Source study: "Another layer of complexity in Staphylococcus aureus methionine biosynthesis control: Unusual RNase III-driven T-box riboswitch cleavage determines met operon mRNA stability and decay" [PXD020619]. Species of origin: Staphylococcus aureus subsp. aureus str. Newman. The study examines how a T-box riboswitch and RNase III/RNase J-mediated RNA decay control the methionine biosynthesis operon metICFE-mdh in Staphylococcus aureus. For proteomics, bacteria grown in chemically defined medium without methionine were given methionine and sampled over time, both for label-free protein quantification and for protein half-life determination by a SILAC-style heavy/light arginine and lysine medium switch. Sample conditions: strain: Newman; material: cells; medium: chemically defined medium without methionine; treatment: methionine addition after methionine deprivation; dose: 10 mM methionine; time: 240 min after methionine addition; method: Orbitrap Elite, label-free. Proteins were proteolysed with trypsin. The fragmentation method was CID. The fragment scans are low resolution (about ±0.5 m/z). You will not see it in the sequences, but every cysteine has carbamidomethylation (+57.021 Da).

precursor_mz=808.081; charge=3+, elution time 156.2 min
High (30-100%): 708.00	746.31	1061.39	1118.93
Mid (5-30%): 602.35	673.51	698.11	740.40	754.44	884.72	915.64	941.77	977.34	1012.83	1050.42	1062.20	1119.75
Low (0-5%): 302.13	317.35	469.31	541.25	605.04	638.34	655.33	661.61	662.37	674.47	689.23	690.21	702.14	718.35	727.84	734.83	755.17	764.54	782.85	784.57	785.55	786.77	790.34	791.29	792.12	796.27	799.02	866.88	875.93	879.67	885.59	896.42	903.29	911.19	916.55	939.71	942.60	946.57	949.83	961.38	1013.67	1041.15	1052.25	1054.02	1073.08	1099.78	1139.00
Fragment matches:
b3 302.13
b6 541.25
y6 602.35
b7-NH3 638.34
y7 673.51
y7 M+1 674.47
y14 2+ 689.23
y15 2+ 754.44
y17 2+ 884.72
b18 2+ 911.19
b9 915.64
b9 M+1 916.55
b19 2+ 939.71
y18 2+ 941.77
y19 2+ 977.34
y20 2+ 1012.83
y21 2+ 1061.39
y22 2+ 1118.93
Rank 1: SVDPAANPYMALAAILEAGLDGIK with a sodium ion in place of a proton (+21.982 Da); the site is not settled
Probability correct: 90%
Observed mass: 2421.221 Da